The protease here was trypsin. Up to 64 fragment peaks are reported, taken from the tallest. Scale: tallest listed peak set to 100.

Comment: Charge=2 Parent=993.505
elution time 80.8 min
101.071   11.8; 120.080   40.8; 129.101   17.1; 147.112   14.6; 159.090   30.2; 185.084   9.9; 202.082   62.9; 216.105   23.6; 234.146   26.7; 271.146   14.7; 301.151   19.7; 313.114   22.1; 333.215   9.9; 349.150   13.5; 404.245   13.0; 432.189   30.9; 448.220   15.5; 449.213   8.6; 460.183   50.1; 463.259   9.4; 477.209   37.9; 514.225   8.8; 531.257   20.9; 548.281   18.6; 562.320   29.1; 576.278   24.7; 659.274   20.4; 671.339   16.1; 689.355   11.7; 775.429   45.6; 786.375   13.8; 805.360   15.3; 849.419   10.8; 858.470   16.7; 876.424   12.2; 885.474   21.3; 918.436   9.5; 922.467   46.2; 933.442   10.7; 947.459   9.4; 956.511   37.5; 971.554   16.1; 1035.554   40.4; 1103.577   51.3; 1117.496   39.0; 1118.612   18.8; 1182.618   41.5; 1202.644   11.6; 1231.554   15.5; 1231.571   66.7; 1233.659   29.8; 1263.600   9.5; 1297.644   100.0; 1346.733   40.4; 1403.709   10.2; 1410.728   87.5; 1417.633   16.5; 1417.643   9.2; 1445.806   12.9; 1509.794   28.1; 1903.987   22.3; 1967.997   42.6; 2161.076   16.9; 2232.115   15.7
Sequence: QSNFVIDFLM[+15.9949]GGVSAAVSK (confident)
Elemental formula: C88H140N22O28S
Matched intensity: 60%
Cleavages seen: 12 of 18
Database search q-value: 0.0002
Order taken from the database: Q1-F4, G11-V13, S14-A15
Fragment assignments:
101.071   11.8 "a1"; 120.080   40.8 "immonium F"; 129.101   17.1 "y1-H2O"; 147.112   14.6 "y1"; 159.090   30.2 "none"; 185.084   9.9 "none"; 202.082   62.9 "int. SN"; 216.105   23.6 "none"; 234.146   26.7 "y2"; 271.146   14.7 "none"; 301.151   19.7 "int. GGVS"; 313.114   22.1 "b3-NH3"; 333.215   9.9 "y3"; 349.150   13.5 "int. SNF"; 404.245   13.0 "y4"; 432.189   30.9 "none"; 448.220   15.5 "int. SNFV"; 449.213   8.6 "a4"; 460.183   50.1 "b4-NH3"; 463.259   9.4 "none"; 477.209   37.9 "b4"; 514.225   8.8 "none"; 531.257   20.9 "none"; 548.281   18.6 "a5"; 562.320   29.1 "y6"; 576.278   24.7 "b5"; 659.274   20.4 "none"; 671.339   16.1 "none"; 689.355   11.7 "b6"; 775.429   45.6 "y9"; 786.375   13.8 "b7-H2O"; 805.360   15.3 "none"; 849.419   10.8 "none"; 858.470   16.7 "y10-CH4SO"; 876.424   12.2 "none"; 885.474   21.3 "none"; 918.436   9.5 "none"; 922.467   46.2 "y10"; 933.442   10.7 "b8-H2O"; 947.459   9.4 "none"; 956.511   37.5 "none"; 971.554   16.1 "y11-CH4SO"; 1035.554   40.4 "y11"; 1103.577   51.3 "none"; 1117.496   39.0 "none"; 1118.612   18.8 "y12-CH4SO"; 1182.618   41.5 "y12"; 1202.644   11.6 "none"; 1231.554   15.5 "none"; 1231.571   66.7 "none"; 1233.659   29.8 "none"; 1263.600   9.5 "none"; 1297.644   100.0 "y13"; 1346.733   40.4 "y14-CH4SO"; 1403.709   10.2 "none"; 1410.728   87.5 "y14"; 1417.633   16.5 "none"; 1417.643   9.2 "none"; 1445.806   12.9 "y15-CH4SO"; 1509.794   28.1 "y15"; 1903.987   22.3 "none"; 1967.997   42.6 "none"; 2161.076   16.9 "none"; 2232.115   15.7 "none"